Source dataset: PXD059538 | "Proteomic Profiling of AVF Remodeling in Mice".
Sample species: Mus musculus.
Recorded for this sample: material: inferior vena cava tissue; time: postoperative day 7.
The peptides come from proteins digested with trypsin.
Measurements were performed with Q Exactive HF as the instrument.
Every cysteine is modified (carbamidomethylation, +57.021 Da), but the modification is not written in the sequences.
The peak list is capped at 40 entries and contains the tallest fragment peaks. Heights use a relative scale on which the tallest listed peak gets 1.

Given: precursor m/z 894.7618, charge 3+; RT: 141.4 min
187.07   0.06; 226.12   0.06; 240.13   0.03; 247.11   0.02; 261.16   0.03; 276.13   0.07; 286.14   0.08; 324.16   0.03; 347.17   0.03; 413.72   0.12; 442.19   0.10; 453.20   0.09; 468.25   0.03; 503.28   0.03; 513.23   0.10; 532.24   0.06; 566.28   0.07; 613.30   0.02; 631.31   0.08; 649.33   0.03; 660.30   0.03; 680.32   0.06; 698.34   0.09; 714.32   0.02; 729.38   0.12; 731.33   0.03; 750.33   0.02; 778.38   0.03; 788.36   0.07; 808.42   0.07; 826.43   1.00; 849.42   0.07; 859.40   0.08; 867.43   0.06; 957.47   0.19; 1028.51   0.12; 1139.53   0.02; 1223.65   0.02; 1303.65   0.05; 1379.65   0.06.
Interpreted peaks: 826.43 y7; 957.47 y8; 729.38 y6; 1028.51 y9; 413.72 y7 2+; 513.23 int PTNEA; 442.19 int PTNE; 453.20 int PPEE; 631.31 b6-H2O; 286.14 b3; 566.28 int PPEEL; 276.13 int FQ; 849.42 b8-H2O; 808.42 y7-H2O; 867.43 b8; 532.24 b5-H2O; 680.32 int PPEELN; 1379.65 b13; 187.07 b2; 1303.65 y11; 649.33 b6; 261.16 y2; 660.30 int PTNEAF; 347.17 int AFQ; 778.38 b7-H2O; 324.16 int PPE; 503.28 y4; 1139.53 y10-NH3
Putative IDs:
  EGVYTVFAPTNEAFQAMPPEELNK (confidence 90%)
Modified residues: none
Calculated monoisotopic mass: 2681.2683 Da
Error: -1.8 ppm
Cleavages seen: 11 of 23
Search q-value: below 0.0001
Protein match: Transforming growth factor-beta-induced protein ig-h3 (Tgfbi, P82198)
Location: 534-557